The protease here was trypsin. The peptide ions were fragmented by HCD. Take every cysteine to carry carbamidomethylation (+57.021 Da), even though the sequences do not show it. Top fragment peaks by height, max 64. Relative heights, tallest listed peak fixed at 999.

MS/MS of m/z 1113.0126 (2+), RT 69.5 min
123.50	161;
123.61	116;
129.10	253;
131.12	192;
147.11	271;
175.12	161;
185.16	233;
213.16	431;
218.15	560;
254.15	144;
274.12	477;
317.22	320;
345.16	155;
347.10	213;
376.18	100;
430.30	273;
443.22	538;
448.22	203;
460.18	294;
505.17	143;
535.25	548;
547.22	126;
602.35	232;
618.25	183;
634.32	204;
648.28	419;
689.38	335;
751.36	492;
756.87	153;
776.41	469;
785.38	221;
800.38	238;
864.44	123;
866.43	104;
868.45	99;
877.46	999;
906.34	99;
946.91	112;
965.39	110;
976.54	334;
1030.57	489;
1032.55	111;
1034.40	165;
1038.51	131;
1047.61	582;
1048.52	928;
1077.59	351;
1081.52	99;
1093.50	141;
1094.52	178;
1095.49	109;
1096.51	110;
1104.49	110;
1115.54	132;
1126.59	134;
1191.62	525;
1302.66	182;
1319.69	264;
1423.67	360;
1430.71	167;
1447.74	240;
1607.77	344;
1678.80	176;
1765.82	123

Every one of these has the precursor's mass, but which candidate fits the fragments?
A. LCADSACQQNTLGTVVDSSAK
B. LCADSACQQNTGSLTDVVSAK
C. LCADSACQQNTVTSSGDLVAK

LCADSACQQNTVTSSGDLVAK, labeled C.

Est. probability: 0.99
Peak identities: 129.10 -> y1-H2O+; 147.11 -> y1+; 185.16 -> internal LV-CO; 213.16 -> internal LV; 218.15 -> y2+; 274.12 -> b2+; 317.22 -> y3+; 345.16 -> b3+; 347.10 -> internal CAD; 430.30 -> y4+; 443.22 -> internal QNTV; 460.18 -> b4+; 547.22 -> b5+; 602.35 -> y6+; 618.25 -> b6+; 689.38 -> y7+; 776.41 -> y8+; 877.46 -> y9+; 906.34 -> b8+; 976.54 -> y10+; 1034.40 -> b9+; 1077.59 -> y11+; 1104.49 -> precursor-NH3++; 1191.62 -> y12+; 1302.66 -> y13-NH3+; 1319.69 -> y13+; 1430.71 -> y14-NH3+; 1447.74 -> y14+; 1607.77 -> y15+; 1678.80 -> y16+; 1765.82 -> y17+